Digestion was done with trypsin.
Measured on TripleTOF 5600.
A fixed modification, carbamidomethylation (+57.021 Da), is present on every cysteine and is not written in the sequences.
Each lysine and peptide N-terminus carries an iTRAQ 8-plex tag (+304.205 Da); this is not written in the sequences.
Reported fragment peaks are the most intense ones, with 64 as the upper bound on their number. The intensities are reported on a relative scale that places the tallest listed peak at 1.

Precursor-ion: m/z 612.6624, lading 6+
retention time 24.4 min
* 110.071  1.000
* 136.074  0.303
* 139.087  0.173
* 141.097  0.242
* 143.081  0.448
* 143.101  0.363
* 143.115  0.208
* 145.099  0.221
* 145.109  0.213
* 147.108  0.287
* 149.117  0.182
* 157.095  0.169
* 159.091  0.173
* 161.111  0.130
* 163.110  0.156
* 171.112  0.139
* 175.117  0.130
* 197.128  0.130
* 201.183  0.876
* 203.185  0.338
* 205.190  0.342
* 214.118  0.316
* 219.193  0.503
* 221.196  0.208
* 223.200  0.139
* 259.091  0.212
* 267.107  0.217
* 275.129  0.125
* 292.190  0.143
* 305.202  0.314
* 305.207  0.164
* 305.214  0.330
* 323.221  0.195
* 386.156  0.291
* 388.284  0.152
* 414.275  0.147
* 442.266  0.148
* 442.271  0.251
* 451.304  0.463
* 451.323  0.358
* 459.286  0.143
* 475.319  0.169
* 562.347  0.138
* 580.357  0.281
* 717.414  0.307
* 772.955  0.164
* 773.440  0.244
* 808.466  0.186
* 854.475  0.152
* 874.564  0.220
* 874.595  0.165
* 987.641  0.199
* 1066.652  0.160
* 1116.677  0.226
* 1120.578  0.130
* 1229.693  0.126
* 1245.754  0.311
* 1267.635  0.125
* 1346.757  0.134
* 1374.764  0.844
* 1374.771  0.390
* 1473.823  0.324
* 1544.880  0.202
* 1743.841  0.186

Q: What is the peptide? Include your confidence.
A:
1. HKIEEEVAAAAAVGSGGFAFHEHHEK (prob. 99%)

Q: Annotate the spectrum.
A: immonium H 110.07, AAA internal 214.12, b2^3+ 292.19, a1 414.28, b1 442.27, y1 451.32, y2-18 562.35, y2 580.36, y3 717.41, b8^2+ 772.96, b9^2+ 808.47, y4 854.48, b2 874.56, b3 987.64, b4 1116.68, y6 1120.58, b5 1245.75, y7 1267.64, b6 1374.77, b7 1473.82, b8 1544.88, y13 1743.84

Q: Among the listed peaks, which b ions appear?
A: b1, b2, b3, b4, b5, b6, b7, b8 and b9.

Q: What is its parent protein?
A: Abscisic stress-ripening protein (Ahy_B09g099345, A0A444XUG3), residues 178 to 203 (not unique: other genes encoding it, 2).